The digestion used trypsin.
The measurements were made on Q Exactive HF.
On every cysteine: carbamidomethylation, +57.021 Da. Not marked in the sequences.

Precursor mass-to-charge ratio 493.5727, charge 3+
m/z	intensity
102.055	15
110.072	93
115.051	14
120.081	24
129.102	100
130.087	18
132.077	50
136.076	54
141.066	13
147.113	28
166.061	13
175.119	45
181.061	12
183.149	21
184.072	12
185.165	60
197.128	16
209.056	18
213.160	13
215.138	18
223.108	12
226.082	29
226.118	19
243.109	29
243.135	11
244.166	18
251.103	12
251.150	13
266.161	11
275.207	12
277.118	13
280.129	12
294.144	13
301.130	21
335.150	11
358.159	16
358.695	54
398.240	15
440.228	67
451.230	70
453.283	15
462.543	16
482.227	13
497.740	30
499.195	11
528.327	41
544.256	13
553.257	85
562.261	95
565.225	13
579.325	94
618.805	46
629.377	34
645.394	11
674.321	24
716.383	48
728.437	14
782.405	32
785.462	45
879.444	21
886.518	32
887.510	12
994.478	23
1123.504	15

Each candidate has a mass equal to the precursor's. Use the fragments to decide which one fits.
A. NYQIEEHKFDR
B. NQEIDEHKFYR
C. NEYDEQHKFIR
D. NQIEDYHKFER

D fits best. The matched b and y ions number 1 for A, 7 for B, 1 for C and 13 for D.

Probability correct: 99%
Ion assignments:
mz,ion
102.06,imm(E)
110.07,imm(H)
120.08,imm(F)
136.08,imm(Y)
175.12,y1
215.14,int. IE-CO
226.08,b2-NH3
226.12,y3^2
243.11,b2
243.14,int. IE
266.16,int. HK
277.12,int. FE
301.13,int. YH
358.16,int. IED
358.70,y5^2
440.23,y6^2
451.23,y3
497.74,y7^2
553.26,y8-H2O^2
562.26,y8^2
579.33,y4
618.81,y9^2
674.32,y10-NH3^2
716.38,y5
879.44,y6
994.48,y7